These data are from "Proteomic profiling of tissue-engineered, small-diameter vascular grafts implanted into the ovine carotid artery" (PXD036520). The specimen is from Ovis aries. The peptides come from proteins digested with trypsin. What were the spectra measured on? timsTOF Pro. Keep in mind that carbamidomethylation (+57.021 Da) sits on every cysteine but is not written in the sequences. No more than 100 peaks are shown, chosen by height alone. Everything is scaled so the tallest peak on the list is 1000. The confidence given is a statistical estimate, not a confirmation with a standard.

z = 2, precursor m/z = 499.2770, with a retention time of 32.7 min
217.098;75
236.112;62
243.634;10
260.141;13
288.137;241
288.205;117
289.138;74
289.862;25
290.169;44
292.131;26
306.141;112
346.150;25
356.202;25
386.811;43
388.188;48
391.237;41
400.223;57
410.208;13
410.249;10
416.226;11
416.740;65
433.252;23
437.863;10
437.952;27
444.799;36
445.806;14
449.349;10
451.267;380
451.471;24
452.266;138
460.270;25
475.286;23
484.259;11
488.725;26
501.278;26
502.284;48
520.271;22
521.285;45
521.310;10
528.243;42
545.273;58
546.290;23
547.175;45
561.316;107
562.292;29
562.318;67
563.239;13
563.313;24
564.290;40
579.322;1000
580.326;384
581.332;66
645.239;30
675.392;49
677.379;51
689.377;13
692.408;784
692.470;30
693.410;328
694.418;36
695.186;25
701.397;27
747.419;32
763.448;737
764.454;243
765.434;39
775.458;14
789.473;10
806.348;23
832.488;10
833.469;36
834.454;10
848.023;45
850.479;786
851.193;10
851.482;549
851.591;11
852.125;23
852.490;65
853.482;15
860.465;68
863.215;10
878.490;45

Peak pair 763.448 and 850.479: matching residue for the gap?
The spacing of 87.031 matches serine (S), whose residue mass is 87.032.

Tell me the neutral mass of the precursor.
996.539 Da. Working: subtract the proton mass 1.00728 from the m/z, then multiply by 2.

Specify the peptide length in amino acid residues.
It contains 8 residues.

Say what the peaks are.
288.21 is y(2) +LR; 451.27 is y(3) +Y; 579.32 is y(4) +Q; 290.17 is y(4)++; 692.41 is y(5) +L; 763.45 is y(6) +A; 850.48 is y(7) +S; 306.14 is b(3) +FSA; 561.32 is y(4)-H2O; 562.29 is y(4)-NH3; 675.39 is y(5)-NH3; 416.74 is y(7)-H2O++; 217.10 is b(2)-H2O; 288.14 is b(3)-H2O; 292.13 is int(QY); 289.14 is b(3)-H2O M+1; 452.27 is y(3) M+1; 562.32 is y(4)-H2O M+1; 580.33 is y(4) M+1; 581.33 is y(4) M+2; 693.41 is y(5) M+1; 694.42 is y(5) M+2; 764.45 is y(6) M+1; 851.48 is y(7) M+1; 852.49 is y(7) M+2

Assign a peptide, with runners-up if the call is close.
{"FSALQYLR": "secure, 99%"}

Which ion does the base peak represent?
It is y(4) at m/z 579.322: the last 4 residues (QYLR), charge 1+.